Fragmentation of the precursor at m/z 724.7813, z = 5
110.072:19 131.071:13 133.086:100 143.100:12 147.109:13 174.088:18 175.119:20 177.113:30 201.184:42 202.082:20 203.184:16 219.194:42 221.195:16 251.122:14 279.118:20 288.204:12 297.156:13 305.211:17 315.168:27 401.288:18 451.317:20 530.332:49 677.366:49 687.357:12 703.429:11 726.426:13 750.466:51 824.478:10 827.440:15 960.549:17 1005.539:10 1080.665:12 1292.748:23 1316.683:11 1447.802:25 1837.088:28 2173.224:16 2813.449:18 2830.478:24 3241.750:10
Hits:
#1 NSLFEYQK(itraq8)NNK(itraq8)DSHSLTTNIM(ox)EILR 90%
Modifications: an iTRAQ 8-plex tag on K8, an iTRAQ 8-plex tag on K11 and oxidation on M21
Formula: C143[13C]14H255N43[15N]2O50S
Error: -6.2 ppm
Protein: Fibrinogen alpha chain (FGA, P02671)
Species: Homo sapiens
Labelled peaks: 110.072 [immonium H]; 174.088 [a2]; 175.119 [y1]; 202.082 [b2]; 288.204 [y2]; 297.156 [b3-H2O]; 305.211 [intact tag]; 315.168 [b3]; 401.288 [y3]; 530.332 [y4]; 677.366 [y5]; 1005.539 [y8]; 2813.449 [b19-NH3]; 2830.478 [b19]; 3241.750 [y22-CH4SO]

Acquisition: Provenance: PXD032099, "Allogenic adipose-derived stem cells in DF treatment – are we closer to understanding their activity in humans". Origin (species): Homo sapiens. Proteins were proteolysed with trypsin. Spectra were acquired on Q Exactive. Fragment peaks have been charge-reduced to 1+ wherever their charge could be determined.